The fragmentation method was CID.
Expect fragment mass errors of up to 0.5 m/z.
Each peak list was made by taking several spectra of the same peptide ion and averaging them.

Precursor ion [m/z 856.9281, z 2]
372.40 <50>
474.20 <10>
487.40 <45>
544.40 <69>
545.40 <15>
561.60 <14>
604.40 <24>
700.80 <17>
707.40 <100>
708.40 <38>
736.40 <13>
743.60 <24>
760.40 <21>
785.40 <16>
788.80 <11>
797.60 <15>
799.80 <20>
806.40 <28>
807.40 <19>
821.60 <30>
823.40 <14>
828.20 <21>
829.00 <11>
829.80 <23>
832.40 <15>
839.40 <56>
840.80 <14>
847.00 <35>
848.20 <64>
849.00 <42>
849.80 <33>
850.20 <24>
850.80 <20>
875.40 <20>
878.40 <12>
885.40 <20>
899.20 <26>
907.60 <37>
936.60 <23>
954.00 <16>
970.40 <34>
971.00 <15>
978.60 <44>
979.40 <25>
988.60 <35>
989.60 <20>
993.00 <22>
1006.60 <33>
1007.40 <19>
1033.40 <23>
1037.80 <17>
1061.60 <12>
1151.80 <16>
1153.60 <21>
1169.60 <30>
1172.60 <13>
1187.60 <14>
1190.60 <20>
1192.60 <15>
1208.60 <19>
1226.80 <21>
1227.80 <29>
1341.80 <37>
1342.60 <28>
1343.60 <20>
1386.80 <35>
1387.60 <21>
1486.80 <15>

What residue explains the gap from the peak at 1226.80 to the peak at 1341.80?
For a gap of 115.00, the match is aspartate (D), with residue mass 115.03.

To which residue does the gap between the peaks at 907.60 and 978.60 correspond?
The spacing of 71.00 matches alanine (A), whose residue mass is 71.04.

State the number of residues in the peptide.
Its length is 16 residues.

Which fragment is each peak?
y(3) +PQK = 372.40 | y(4) +D = 487.40 | y(5) +G = 544.40 | y(6) +Y = 707.40 | y(8) +TV = 907.60 | y(9) +A = 978.60 | y(13) = 1386.80 | y(14)^2+ +V = 743.60 | b(10) = 1006.60 | b(11) +Y = 1169.60 | b(12) +G = 1226.80 | b(13) +D = 1341.80 | b(10)-H2O = 988.60 | y(7) or b(8) = 806.40 | p-H2O^2+ = 848.20 | y(5) iso1 = 545.40 | y(6) iso1 = 708.40 | y(9) iso1 = 979.40 | b(10) iso1 = 1007.40

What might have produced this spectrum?
- NLVFSSSATVYGDPQK, very high

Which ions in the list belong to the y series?
y3, y4, y5, y6, y8, y9, y13 and y14.

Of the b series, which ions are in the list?
b10, b11, b12 and b13.

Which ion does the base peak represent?
The annotation at m/z 707.40 is y(6), which stands for the last 6 residues (YGDPQK), charge 1+.

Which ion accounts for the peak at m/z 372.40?
The ion at m/z 372.40 is y(3), corresponding to the last 3 residues (PQK), charge 1+.